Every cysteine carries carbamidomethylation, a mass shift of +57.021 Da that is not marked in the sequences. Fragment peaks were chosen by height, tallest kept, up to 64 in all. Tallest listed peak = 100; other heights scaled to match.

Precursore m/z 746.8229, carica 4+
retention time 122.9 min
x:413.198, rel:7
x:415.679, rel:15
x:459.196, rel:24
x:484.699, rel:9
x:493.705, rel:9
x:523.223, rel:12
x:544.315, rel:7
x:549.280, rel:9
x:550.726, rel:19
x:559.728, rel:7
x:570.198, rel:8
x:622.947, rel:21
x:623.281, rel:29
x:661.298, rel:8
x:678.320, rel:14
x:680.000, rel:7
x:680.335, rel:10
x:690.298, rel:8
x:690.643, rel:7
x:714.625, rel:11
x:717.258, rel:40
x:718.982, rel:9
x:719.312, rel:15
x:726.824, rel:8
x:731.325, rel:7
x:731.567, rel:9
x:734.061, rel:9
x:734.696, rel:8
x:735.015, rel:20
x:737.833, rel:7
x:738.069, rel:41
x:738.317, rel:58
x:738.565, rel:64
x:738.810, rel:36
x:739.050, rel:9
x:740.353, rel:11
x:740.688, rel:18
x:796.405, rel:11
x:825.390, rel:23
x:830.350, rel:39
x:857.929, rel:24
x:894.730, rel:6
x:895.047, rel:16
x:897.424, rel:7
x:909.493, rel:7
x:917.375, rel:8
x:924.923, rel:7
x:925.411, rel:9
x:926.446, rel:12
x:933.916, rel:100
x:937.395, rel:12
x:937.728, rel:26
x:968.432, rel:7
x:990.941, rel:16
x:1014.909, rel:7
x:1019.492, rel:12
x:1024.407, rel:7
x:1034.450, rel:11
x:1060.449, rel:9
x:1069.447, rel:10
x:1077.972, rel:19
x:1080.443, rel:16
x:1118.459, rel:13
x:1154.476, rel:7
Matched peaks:
413.198	y6++
415.679	b7++
459.196	b8++
493.705	b9-H2O++
523.223	internal FEM(ox)V
549.280	y4
550.726	b10-H2O++
559.728	b10++
570.198	b5
622.947	y15+++
623.281	y15+++ M+1
661.298	y5-NH3
678.320	y5
717.258	b6
718.982	y18+++
719.312	y18+++ M+1
825.390	y6
830.350	b7
917.375	b8
924.923	y15-H2O++
925.411	y15-NH3++
933.916	y15++
937.395	b24+++
937.728	b24+++ M+1
990.941	y16++
1014.909	b18-H2O++
1034.450	y17++
1069.447	y18-NH3++
1077.972	y18++
1080.443	b19++
1118.459	b10
Proposed peptides: {"HGMDEFISSNPCNFDHASLFEM(ox)VQR": "90%"}
Molecular formula: C127H186N36O42S3
Taxon: Mus musculus

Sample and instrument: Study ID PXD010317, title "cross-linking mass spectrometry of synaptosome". Source organism: Mus musculus. Sample conditions: run type: fraction series; strain: C57BL/6; material: hippocampus; extract: synaptosome fraction; treatment: DSSO cross-linking; fraction: SCX fraction 18. Digest: trypsin. Which instrument and fragmentation? LTQ Orbitrap Elite and CID.